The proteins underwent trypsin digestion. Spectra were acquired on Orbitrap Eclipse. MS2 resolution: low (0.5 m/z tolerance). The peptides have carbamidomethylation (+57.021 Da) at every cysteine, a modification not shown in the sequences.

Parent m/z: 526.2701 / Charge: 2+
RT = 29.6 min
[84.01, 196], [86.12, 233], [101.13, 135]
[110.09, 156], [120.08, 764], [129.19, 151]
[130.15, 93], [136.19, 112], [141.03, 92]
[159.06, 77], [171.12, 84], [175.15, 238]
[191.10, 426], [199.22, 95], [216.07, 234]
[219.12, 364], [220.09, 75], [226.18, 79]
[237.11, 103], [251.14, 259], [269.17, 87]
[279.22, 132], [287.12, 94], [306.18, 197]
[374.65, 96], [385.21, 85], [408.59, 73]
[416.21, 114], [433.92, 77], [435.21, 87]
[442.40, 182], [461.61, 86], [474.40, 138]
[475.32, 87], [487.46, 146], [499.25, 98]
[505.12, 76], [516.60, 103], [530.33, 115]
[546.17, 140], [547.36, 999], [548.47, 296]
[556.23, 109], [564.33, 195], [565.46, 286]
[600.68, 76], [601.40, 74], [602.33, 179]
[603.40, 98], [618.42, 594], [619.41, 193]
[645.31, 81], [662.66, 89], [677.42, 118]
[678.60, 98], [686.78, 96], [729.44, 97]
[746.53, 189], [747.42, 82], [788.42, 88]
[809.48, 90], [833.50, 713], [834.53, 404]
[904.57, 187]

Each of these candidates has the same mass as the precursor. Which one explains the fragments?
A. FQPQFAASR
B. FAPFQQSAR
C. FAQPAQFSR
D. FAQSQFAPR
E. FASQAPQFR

FASQAPQFR, option E. Looking at matched b and y ions, we get 2 for A, 5 for B, 5 for C, 6 for D and 11 for E.

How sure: 0.99
Ion assignments: y1 at 175.15, y4 at 547.36, y5 at 618.42, y6 at 746.53, y7 at 833.50, y8 at 904.57, b2 at 219.12, b3 at 306.18, b5 at 505.12, b6 at 602.33, y4-NH3 at 530.33, y5-NH3 at 601.40, y6-NH3 at 729.44, b4-H2O at 416.21, a2 at 191.10, y4 M+1 at 548.47, y5 M+1 at 619.41, y6 M+1 at 747.42, y7 M+1 at 834.53